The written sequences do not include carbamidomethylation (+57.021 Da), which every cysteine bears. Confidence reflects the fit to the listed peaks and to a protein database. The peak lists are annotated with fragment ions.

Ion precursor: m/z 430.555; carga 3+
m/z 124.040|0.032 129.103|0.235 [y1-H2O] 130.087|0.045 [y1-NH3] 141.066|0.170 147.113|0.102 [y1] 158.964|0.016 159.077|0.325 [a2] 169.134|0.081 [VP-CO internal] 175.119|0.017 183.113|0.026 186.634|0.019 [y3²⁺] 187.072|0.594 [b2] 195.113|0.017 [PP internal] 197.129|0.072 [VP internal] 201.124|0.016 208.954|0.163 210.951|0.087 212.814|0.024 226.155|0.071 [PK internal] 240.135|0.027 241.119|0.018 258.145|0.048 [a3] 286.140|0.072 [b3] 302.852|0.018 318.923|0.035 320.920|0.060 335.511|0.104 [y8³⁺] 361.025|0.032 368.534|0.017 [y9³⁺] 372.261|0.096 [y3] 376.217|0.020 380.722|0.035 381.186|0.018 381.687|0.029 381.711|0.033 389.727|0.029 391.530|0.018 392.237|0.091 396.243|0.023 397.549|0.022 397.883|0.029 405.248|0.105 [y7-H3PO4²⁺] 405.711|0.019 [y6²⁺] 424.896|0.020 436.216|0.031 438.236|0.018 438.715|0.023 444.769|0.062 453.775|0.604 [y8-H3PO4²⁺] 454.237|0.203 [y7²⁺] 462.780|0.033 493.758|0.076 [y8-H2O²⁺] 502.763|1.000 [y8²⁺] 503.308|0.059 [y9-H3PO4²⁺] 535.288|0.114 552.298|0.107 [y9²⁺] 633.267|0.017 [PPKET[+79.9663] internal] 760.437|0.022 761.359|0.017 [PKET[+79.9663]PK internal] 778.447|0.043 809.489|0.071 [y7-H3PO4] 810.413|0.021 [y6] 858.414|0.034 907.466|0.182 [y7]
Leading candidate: GEVPPKET[+79.9663]PKK
Match confidence: 99%
Next best: n/a
PTMs: phosphorylation on T8
Formula: C54H93N14O20P
Calculated monoisotopic mass: 1288.6428 Da
Share of listed intensity explained: 75%
Bonds covered: 6 of 10
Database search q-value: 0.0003
Protein match: MARCKS-related protein (MARCKSL1, P49006)
Taxon: Homo sapiens
Residues the ladder does not order: G1-E2, K6-T8, P9-K10

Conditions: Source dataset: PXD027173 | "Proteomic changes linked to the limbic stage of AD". The sample was taken from Homo sapiens. Sample conditions: material: brain tissue, entorhinal cortex; clinical group: Alzheimer's disease (Braak stage III-IV); extract: Fe(III)-IMAC phosphopeptide enrichment. Digestion enzyme: trypsin. Mass spectrometer Q Exactive HF, fragmentation HCD.